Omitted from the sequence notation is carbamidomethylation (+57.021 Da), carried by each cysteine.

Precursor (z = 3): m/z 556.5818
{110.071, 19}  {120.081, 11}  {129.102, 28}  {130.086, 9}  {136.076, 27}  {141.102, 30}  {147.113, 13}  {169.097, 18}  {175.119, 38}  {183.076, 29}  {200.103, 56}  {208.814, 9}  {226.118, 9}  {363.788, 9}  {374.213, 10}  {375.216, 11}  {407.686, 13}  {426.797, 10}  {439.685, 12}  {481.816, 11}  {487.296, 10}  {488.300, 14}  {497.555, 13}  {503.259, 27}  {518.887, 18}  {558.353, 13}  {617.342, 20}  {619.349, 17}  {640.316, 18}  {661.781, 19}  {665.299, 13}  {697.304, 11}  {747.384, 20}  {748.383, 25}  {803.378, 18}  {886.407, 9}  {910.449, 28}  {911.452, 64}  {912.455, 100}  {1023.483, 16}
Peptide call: IPAGMTM[Oxidation]M[Oxidation]YHAQER
Chance of being right: 35%
Runners-up: IPAGM[Oxidation]TMM[Oxidation]YHAQER (prob. 30%); IPAGM[Oxidation]TM[Oxidation]MYHAQER (prob. 25%)
The site of the modification is ambiguous.
Precursor neutral mass: 1666.724 Da
Fragment annotation (top candidate): 110.07 imm H, 136.08 imm Y, 175.12 y1, 503.26 y4, 518.89 y13(3+), 640.32 y5, 803.38 y6

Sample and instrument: Digest: trypsin. Run on Q Exactive, fragmented with HCD.